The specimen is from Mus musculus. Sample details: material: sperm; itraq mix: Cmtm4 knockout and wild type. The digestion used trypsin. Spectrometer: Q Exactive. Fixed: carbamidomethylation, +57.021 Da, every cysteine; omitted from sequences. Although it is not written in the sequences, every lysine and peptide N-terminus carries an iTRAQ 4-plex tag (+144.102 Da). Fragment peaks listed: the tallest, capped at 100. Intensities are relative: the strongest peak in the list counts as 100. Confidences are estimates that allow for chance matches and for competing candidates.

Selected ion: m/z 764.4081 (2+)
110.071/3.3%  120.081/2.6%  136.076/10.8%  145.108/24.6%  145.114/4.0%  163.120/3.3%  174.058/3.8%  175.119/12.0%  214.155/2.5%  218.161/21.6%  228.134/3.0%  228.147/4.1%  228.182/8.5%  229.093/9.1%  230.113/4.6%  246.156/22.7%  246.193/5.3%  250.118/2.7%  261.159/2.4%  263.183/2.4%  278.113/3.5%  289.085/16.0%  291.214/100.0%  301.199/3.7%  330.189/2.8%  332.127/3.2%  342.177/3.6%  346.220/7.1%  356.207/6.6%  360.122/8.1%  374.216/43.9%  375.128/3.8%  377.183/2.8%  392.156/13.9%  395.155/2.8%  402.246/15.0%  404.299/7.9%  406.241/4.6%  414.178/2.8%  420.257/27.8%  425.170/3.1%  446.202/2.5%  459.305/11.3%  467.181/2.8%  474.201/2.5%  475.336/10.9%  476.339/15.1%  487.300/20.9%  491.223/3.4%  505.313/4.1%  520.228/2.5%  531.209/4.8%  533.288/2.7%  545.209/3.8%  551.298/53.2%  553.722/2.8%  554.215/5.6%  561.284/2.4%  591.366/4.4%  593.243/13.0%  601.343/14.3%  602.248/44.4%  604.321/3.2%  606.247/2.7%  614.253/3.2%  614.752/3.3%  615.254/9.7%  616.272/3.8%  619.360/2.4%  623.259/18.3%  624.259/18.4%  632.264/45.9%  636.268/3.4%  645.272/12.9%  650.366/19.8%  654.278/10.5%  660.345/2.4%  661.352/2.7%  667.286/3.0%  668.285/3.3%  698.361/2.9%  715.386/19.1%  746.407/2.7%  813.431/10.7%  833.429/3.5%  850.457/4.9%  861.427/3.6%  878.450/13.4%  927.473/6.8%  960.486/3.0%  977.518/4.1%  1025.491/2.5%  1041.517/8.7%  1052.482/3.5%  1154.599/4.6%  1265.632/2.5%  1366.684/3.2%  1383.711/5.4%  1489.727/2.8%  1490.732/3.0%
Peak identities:
- y1 +K, 291.214
- y2 +E, 420.257
- y3 +M, 551.298
- y4 +V, 650.366
- y5 +Y, 813.431
- y6 +N, 927.473
- y7 +N, 1041.517
- y8 +I, 1154.599
- b1 +T, 246.156
- b2 +Q, 374.216
- b3 +I, 487.300
- b4 +N, 601.343
- b5 +N, 715.386
- b6 +Y, 878.450
- b7 +V, 977.518
- y2-H2O, 402.246
- y3-H2O, 533.288
- y9-NH3, 1265.632
- b2-H2O, 356.207
- b5-NH3, 698.361
- b6-NH3, 861.427
- b7-NH3, 960.486
- a1, 218.161
- a2, 346.220
- a3, 459.305
- a6, 850.457
- int(IN), 228.134
- int(NN), 229.093
- int(NY-CO), 250.118
- int(NY), 278.113
- int(INN), 342.177
- int(NYV), 377.183
- int(NNY), 392.156
- int(NNYV), 491.223
- imm. Y, 136.076
- intact tag, 145.108
Leading candidate: TQINNYVMEK
Estimated confidence: 99%
PTMs: only the fixed ones
Explained intensity: 56%
Bond coverage: 9 of 9
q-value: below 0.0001
Protein: Serine (or cysteine) peptidase inhibitor, clade A, member 1F (Serpina1f, G3X9Z5)
Taxon: Mus musculus
Order not shown by the fragments: none